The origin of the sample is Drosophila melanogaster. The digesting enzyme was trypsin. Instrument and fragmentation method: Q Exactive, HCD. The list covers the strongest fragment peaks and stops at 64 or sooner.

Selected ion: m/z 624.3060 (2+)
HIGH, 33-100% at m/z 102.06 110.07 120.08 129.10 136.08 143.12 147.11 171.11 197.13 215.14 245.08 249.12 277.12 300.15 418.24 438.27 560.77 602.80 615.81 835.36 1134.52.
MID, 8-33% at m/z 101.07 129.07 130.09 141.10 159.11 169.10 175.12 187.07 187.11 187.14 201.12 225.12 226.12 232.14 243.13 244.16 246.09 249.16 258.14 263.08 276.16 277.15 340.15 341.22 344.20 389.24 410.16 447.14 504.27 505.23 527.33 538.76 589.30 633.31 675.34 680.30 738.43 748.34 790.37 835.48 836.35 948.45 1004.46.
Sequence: IGELSDEDLEK, near certain, 99%
Modifications: none; Theoretical neutral mass: 1246.5929 Da; Mass error: +3.7 ppm; Share of listed intensity explained: 28%; Protein match: Dual specificity mitogen-activated protein kinase kinase dSOR1 (Dsor1, Q24324); Protein positions: 79-89; Measured neutral mass: 1246.597 Da; Residues the ladder does not order: none
Fragment annotation:
mz,ion
147.11,y1
276.16,y2
389.24,y3
504.27,y4
633.31,y5
748.34,y6
835.36,y7
948.45,y8
1134.52,y10
171.11,b2
300.15,b3
129.10,y1-H2O
130.09,y1-NH3
258.14,y2-H2O
143.12,a2
447.14,int(SDED)
102.06,imm. E